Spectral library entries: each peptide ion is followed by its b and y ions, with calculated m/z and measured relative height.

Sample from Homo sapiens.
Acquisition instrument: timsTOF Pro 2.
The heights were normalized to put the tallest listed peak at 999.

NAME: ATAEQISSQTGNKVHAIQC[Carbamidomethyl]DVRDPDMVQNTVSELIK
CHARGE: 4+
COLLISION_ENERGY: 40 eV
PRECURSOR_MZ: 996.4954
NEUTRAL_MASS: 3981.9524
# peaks
373.172 (I=133) [b(4)]
501.230 (I=544) [b(5)]
502.324 (I=122) [y(4)]
614.314 (I=244) [b(6)]
708.360 (I=999) [b(14)++]
737.385 (I=322) [y(13)++]
776.889 (I=599) [b(15)++]
868.950 (I=422) [b(17)++]
916.437 (I=544) [b(9)]
922.483 (I=122) [y(16)++]
1012.995 (I=266) [b(19)++]
1070.508 (I=244) [b(20)++]
1473.762 (I=300) [y(13)]

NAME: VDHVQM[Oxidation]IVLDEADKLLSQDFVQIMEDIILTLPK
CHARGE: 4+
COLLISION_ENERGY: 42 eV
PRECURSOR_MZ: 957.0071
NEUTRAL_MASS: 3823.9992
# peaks
357.250 (I=940) [y(3)]
458.297 (I=196) [y(4)]
683.837 (I=744) [b(12)++]
726.324 (I=999) [b(6)]
1041.619 (I=803) [y(9)]
1083.541 (I=901) [b(19)++]
1172.660 (I=627) [y(10)]
1172.663 (I=196) [y(20)++]
1285.744 (I=235) [y(11)]

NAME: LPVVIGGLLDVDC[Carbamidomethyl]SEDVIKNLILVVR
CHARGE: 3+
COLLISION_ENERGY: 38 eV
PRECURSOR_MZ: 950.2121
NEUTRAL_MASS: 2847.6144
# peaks
274.187 (I=547) [y(2)]
310.213 (I=473) [b(3)]
373.256 (I=368) [y(3)]
409.281 (I=999) [b(4)]
477.827 (I=442) [y(8)++]
486.340 (I=210) [y(4)]
522.365 (I=452) [b(5)]
534.369 (I=105) [y(9)++]
579.386 (I=810) [b(6)]
599.424 (I=116) [y(5)]
636.408 (I=337) [b(7)]
641.416 (I=358) [y(11)++]
749.492 (I=337) [b(8)]
826.551 (I=841) [y(7)]
829.469 (I=725) [y(14)++]
862.576 (I=421) [b(9)]
886.982 (I=379) [y(15)++]
936.517 (I=105) [y(16)++]
954.646 (I=221) [y(8)]
977.603 (I=242) [b(10)]
994.030 (I=231) [y(17)++]
1050.572 (I=494) [y(18)++]
1067.730 (I=105) [y(9)]
1107.114 (I=137) [y(19)++]
1135.625 (I=494) [y(20)++]
1164.136 (I=421) [y(21)++]
1166.798 (I=252) [y(10)]
1182.148 (I=105) [b(22)++]
1220.678 (I=641) [y(22)++]
1270.212 (I=147) [y(23)++]
1281.825 (I=126) [y(11)]
1319.746 (I=116) [y(24)++]
1351.729 (I=547) [b(13)]

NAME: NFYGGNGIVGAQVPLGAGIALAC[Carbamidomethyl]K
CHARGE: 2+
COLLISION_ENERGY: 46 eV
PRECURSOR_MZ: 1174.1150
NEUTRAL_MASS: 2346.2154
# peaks
378.181 (I=615) [y(3)]
425.182 (I=799) [b(3)]
491.265 (I=369) [y(4)]
562.302 (I=338) [y(5)]
653.268 (I=400) [b(6)]
675.386 (I=692) [y(6)]
732.407 (I=154) [y(7)]
803.444 (I=599) [y(8)]
823.373 (I=569) [b(8)]
860.466 (I=738) [y(9)]
922.442 (I=154) [b(9)]
1070.603 (I=999) [y(11)]
1169.671 (I=415) [y(12)]
1178.559 (I=154) [b(12)]
1277.627 (I=661) [b(13)]
1297.730 (I=353) [y(13)]
1425.788 (I=630) [y(15)]
1487.764 (I=184) [b(15)]
1524.857 (I=353) [y(16)]